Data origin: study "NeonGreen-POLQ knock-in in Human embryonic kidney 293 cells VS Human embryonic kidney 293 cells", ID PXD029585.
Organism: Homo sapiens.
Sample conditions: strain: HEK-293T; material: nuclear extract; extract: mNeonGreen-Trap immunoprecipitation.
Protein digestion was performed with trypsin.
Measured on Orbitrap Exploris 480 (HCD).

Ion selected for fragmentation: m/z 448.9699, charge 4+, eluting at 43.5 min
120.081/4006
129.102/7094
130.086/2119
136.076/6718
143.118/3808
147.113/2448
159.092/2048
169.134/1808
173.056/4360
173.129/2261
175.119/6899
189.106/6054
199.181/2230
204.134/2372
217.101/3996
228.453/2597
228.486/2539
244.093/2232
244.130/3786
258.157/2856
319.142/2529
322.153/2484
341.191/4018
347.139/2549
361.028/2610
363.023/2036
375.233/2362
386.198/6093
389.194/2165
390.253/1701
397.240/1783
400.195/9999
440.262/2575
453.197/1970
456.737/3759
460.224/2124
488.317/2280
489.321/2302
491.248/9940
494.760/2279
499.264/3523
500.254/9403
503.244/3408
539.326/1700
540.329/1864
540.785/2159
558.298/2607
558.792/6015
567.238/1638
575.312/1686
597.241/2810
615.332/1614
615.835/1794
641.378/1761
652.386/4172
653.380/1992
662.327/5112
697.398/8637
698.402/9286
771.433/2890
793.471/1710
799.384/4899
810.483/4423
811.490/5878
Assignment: NRLDYHISVQNMM(+15.99)R, probability 75%; or NRLDYHISVQNM(+15.99)MR, probability 25%
Localization is not certain.
Organism: Homo sapiens
Identified fragments for the leading candidate:
imm Y	136.08
y(1)	175.12
y(2)-CH4SO	258.16
y(2)	322.15
y(3)-CH4SO	389.19
b(6)++	400.20
y(3)	453.20
b(7)++	456.74
b(12)+++	491.25
b(4)	499.26
b(8)++	500.25
b(9)-H2O++	540.79
y(4)	567.24
b(5)	662.33
b(6)	799.38